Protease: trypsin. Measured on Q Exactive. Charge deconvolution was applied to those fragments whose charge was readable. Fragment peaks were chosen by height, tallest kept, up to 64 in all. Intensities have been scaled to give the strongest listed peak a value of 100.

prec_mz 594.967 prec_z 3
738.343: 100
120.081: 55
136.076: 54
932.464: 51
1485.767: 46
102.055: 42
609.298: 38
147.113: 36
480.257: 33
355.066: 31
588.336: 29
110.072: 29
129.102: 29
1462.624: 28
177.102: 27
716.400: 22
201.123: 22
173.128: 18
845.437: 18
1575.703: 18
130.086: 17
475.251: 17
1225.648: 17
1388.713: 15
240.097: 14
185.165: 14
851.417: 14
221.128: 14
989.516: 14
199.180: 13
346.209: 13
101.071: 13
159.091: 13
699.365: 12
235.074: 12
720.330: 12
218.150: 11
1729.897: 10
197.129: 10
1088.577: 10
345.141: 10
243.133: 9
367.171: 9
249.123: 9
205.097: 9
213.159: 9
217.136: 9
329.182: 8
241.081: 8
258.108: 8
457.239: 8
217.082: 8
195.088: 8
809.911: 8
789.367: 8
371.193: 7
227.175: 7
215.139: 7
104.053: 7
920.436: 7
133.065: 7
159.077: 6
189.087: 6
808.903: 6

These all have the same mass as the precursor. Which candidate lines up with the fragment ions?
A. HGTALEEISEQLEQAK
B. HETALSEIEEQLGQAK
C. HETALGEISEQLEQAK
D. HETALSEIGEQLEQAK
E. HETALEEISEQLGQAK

HGTALEEISEQLEQAK, choice A. Matched b and y ions: 14 for A, 3 for B, 11 for C, 7 for D and 3 for E.

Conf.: 99%
Annotation:
- Q immonium, 101.071
- E immonium, 102.055
- H immonium, 110.072
- y1-H2O, 129.102
- y1-NH3, 130.086
- y1, 147.113
- int. GT, 159.077
- int. SE-CO, 189.087
- b2, 195.088
- y2-NH3, 201.123
- int. LE-CO, 215.139
- int. SE, 217.082
- y2, 218.150
- int. EQ-H2O, 240.097
- int. LE, 243.133
- int. EQ, 258.108
- y3-NH3, 329.182
- int. SEQ, 345.141
- y3, 346.209
- b4, 367.171
- int. EQL, 371.193
- y4-H2O, 457.239
- y4, 475.251
- b5, 480.257
- y5, 588.336
- b6, 609.298
- y6-NH3, 699.365
- y6, 716.400
- b7-H2O, 720.330
- b7, 738.343
- y7, 845.437
- b8, 851.417
- y8, 932.464